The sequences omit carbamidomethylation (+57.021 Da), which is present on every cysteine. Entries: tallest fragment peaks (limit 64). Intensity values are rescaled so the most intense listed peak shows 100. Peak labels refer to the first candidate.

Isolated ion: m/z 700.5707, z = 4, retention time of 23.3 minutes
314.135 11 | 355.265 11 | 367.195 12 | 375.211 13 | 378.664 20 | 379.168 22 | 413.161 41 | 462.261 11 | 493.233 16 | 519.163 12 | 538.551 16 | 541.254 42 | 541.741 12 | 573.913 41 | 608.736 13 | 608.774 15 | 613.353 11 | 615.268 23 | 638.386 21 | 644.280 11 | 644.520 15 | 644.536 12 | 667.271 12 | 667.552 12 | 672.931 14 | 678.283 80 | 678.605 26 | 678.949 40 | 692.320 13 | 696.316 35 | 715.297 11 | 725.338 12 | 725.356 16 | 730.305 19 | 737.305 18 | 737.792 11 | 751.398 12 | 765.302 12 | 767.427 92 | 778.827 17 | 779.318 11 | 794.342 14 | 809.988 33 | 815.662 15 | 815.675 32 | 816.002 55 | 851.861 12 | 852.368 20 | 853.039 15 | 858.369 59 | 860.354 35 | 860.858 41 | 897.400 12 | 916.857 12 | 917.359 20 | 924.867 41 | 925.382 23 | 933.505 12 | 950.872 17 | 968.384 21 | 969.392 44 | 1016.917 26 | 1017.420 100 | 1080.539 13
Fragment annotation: {"b7": 767.427, "y17(3+)": 678.283, "y22(3+)": 858.369, "int(PGEE)": 413.161, "y15(2+)": 924.867, "y14(3+)": 573.913, "y14(2+) iso1": 860.858, "y14(2+)": 860.354, "p-NH3(4+)": 696.316, "y21(3+)": 815.675, "y17(2+)": 1016.917, "y10(2+)": 615.268, "y16(2+)": 968.384, "b6": 638.386, "y6(2+)": 378.664, "y14-NH3(2+) iso1": 852.368, "y12(2+)": 737.305, "y13(2+)": 778.827, "y8(2+)": 493.233, "b10": 1080.539, "b7-H2O(2+)": 375.211, "b9-H2O": 933.505, "y9-H2O(2+)": 541.741, "y14-NH3(2+)": 851.861, "int(EPS)": 314.135, "b3": 355.265}
Suggested sequence: LLKPGEEPSEYT(-18.01)DEEDTKDHNKQD [80%]

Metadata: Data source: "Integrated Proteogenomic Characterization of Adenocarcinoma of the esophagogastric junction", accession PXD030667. Sample: Homo sapiens. Cleavage enzyme: trypsin. Recorded on autoflex.